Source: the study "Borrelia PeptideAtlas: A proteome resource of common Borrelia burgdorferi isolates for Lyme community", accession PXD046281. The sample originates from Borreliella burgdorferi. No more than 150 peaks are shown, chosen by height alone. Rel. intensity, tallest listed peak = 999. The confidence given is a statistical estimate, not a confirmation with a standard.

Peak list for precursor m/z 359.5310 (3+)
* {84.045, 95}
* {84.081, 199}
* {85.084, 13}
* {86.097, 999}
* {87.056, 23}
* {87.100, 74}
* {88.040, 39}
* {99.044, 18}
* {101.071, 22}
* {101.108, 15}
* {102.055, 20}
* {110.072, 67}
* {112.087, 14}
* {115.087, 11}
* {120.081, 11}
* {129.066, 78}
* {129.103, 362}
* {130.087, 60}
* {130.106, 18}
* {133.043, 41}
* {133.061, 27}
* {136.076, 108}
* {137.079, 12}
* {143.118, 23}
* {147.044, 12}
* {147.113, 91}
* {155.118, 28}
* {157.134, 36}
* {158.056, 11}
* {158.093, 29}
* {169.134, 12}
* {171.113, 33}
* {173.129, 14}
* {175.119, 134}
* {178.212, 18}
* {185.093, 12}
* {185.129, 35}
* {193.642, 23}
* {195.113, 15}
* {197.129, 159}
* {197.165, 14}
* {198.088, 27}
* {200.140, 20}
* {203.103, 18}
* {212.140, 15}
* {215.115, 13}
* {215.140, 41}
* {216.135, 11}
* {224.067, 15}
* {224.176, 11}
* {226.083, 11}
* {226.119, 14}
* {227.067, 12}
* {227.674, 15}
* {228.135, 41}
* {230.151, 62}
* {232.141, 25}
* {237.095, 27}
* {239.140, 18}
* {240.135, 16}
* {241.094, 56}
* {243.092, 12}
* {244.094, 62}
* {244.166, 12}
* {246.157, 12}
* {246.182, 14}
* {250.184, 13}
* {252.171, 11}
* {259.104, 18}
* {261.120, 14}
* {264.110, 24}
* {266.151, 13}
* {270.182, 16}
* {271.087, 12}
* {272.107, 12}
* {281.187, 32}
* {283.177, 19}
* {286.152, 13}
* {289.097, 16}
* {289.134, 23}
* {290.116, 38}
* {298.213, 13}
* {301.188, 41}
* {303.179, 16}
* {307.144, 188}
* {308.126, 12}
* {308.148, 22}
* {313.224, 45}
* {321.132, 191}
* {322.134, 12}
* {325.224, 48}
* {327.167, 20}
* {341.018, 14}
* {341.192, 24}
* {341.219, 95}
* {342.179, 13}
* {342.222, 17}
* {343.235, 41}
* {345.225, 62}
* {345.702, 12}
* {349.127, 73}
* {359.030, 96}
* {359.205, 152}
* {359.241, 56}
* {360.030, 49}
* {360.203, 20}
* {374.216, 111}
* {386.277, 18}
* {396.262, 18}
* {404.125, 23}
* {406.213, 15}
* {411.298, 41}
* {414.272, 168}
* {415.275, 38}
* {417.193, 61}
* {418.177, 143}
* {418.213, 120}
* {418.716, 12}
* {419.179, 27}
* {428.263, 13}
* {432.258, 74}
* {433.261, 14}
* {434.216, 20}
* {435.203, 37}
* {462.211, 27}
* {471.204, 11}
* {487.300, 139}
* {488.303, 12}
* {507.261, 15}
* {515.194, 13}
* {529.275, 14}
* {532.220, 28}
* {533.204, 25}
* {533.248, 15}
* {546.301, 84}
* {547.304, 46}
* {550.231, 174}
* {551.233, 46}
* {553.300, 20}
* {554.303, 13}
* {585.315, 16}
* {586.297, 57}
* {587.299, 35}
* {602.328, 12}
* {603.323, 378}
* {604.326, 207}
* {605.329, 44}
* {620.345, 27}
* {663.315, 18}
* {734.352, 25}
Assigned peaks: 84.045 is imm. Q-NH3, 84.081 is imm. K-NH3, 85.084 is imm. K-NH3 iso1, 86.097 is imm. L/I, 87.100 is imm. L/I iso1, 88.040 is imm. D, 101.071 is imm. Q, 101.108 is imm. K, 129.103 is y1-H2O, 130.087 is y1-NH3, 130.106 is y1-H2O iso1, 133.043 is imm. C(cam), 147.113 is y1, 212.140 is b2-H2O, 230.151 is b2, 289.134 is y2-H2O, 290.116 is y2-NH3, 298.213 is internal-IAI, 307.144 is y2, 308.148 is y2 iso1, 313.224 is internal-KIA, 325.224 is b3-H2O, 343.235 is b3, 386.277 is a4, 396.262 is b4-H2O, 404.125 is internal-DQC(+57.02), 414.272 is b4, 415.275 is b4 iso1, 417.193 is y3-H2O, 418.177 is y3-NH3, 419.179 is y3-NH3 iso1, 435.203 is y3, 532.220 is y4-H2O, 533.204 is y4-NH3, 550.231 is y4, 551.233 is y4 iso1, 663.315 is y5, 734.352 is y6
Assignment: TKIAIDQC(+57.02)K [99%]
PTMs: carbamidomethylation on C8
Monoisotopic mass: 1075.5696 Da
Bond coverage: 7 of 8
Precursor neutral mass: 1075.571 Da
Residues the ladder does not order: T1-K2